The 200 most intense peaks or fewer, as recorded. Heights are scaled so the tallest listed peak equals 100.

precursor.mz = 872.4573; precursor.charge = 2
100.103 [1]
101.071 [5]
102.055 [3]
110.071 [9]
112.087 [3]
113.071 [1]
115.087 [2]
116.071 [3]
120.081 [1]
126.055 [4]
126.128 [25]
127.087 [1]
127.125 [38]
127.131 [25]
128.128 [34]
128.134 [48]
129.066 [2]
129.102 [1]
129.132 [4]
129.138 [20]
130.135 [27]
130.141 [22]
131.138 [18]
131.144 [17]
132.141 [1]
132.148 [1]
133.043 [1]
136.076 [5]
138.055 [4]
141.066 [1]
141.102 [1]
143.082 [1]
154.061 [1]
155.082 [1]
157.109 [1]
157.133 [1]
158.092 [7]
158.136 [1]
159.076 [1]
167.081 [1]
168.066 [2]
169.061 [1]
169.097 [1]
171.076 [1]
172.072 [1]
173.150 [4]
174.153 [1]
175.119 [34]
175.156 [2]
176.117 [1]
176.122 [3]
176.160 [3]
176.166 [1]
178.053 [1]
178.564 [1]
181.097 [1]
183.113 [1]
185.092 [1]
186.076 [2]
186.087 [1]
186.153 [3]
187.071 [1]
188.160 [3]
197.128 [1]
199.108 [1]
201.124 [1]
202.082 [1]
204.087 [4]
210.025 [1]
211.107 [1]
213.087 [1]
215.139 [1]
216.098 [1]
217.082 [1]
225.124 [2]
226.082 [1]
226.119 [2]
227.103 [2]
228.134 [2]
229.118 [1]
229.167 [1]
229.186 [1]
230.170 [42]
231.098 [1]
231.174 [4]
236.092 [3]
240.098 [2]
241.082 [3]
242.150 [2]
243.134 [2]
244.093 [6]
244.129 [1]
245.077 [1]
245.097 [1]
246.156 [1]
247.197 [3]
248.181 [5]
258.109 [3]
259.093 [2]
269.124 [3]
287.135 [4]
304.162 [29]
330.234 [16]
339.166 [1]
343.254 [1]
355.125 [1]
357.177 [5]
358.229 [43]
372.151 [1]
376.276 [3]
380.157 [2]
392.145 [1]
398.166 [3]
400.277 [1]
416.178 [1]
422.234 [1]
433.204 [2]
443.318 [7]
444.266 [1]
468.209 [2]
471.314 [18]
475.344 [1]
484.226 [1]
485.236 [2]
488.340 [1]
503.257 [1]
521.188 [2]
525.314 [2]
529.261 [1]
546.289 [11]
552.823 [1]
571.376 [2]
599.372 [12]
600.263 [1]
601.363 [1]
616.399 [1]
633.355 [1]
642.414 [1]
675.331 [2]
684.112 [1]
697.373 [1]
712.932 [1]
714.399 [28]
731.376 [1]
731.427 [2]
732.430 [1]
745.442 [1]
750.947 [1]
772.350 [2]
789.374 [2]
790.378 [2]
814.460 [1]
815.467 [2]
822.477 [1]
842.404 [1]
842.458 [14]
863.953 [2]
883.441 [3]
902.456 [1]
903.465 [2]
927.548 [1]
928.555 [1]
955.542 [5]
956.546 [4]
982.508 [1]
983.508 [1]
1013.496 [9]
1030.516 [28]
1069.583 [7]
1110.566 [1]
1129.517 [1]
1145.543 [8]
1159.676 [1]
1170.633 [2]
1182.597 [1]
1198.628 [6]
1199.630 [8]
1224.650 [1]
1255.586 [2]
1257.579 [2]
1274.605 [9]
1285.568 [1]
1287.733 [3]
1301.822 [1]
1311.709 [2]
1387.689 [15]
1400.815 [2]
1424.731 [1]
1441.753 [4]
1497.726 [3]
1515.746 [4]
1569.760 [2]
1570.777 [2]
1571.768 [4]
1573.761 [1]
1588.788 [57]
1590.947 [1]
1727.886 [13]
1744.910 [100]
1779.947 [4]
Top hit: [TMT6plex]-QIQDQLNELEER
Conf.: very high, 99%
Next best: none
Formula: C70[13C]4H123N20[15N]O27
Theoretical neutral mass: 1742.9002 Da
Error: -0.1 ppm
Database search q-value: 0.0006
Source protein: RNA polymerase-associated protein RTF1 homolog (RTF1, Q92541)
Position in protein: 534-545
Assignments: 101.071 imm(Q) | 102.055 imm(E) | 112.087 imm(R-NH3) | 126.128 reporter ion | 127.125 reporter ion | 127.131 reporter ion | 128.128 reporter ion | 128.134 reporter ion | 129.132 reporter ion | 129.138 reporter ion | 130.135 reporter ion | 130.141 reporter ion | 131.138 reporter ion | 131.144 reporter ion | 132.141 reporter ion iso1 | 132.148 reporter ion iso1 | 157.109 y1-H2O | 158.092 y1-NH3 | 175.119 y1 | 176.122 y1 iso1 | 215.139 internal-EL-CO | 216.098 internal-QD-CO | 225.124 internal-EL-H2O | 228.134 internal-LN | 230.170 cleaved tag | 231.098 internal-EE-CO | 231.174 cleaved tag iso1 | 241.082 internal-EE-H2O | 242.150 internal-IQ | 243.134 internal-EL | 244.093 internal-QD | 245.097 internal-QD iso1 | 259.093 internal-EE | 287.135 y2-NH3 | 304.162 y2 | 330.234 a1 | 357.177 internal-IQD | 358.229 b1 | 372.151 internal-QDQ | 416.178 y3-NH3 | 433.204 y3 | 443.318 a2 | 471.314 b2 | 485.236 internal-IQDQ | 529.261 y4-NH3 | 546.289 y4 | 571.376 a3 | 599.372 b3 | 675.331 y5 | 697.373 b4-NH3 | 714.399 b4 | 772.350 y6-NH3 | 789.374 y6 | 814.460 a5 | 842.458 b5 | 902.456 y7 | 927.548 a6 | 955.542 b6 | 956.546 b6 iso1 | 1013.496 y8-NH3 | 1030.516 y8 | 1069.583 b7 | 1145.543 y9 | 1170.633 a8 | 1198.628 b8 | 1199.630 b8 iso1 | 1255.586 y10-H2O | 1311.709 b9

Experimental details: The biological source of the sample is Homo sapiens. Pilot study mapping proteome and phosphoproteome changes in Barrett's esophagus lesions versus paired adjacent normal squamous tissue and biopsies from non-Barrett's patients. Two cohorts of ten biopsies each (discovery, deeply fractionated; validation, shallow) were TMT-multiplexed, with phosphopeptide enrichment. Sample details: material: esophageal biopsy; multiplexed: Barrett's esophagus, paired adjacent normal and non-Barrett's control biopsies. Protease for the digest: trypsin. Data were collected on Q Exactive HF-X. Charge deconvolution was applied to those fragments whose charge was readable.